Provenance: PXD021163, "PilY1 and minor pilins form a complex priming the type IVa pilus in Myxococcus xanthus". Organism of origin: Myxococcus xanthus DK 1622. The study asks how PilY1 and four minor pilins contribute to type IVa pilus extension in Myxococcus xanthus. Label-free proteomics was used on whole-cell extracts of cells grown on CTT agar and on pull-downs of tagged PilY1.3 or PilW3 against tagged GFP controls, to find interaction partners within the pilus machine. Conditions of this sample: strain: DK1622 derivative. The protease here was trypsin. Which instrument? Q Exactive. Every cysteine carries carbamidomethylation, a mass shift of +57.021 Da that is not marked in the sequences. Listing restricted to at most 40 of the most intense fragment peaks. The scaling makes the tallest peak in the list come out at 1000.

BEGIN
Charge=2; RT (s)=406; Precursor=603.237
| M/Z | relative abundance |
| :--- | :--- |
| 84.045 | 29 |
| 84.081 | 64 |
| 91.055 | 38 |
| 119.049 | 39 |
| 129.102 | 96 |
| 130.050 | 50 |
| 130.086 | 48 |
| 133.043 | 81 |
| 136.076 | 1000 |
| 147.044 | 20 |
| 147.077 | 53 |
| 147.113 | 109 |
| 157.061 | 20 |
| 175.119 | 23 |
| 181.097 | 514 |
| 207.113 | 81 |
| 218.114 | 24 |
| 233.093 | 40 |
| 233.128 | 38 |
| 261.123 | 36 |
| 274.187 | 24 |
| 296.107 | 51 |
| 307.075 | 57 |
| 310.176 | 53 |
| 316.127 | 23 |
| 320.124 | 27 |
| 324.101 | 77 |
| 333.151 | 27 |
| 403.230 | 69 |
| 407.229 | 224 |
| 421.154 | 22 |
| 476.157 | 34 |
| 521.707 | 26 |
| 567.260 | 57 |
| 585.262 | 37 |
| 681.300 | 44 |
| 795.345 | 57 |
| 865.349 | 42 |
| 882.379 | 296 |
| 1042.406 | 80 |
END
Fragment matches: 147.113 (y1); 310.176 (y2); 407.229 (y3); 567.260 (y4); 681.300 (y5); 795.345 (y6); 882.379 (y7); 1042.406 (y8); 521.707 (y8 2+); 324.101 (b2); 129.102 (y1-H2O); 130.086 (y1-NH3); 865.349 (y7-NH3); 296.107 (a2); 233.128 (internal-PY-CO); 261.123 (internal-PY); 316.127 (internal-SNN); 421.154 (internal-CPY); 476.157 (internal-CSNN); 84.081 (Imm-K-NH3); 133.043 (Imm-C(cam)); 136.076 (Imm-Y)
Shortlist:
* YCSNNCPYK [99%]
Modified residues: only the fixed ones
Elemental formula: C50H72N14O17S2
Calculated monoisotopic mass: 1204.4641 Da
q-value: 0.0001
Neutral mass: 1204.459 Da
Stretches of unproven order: none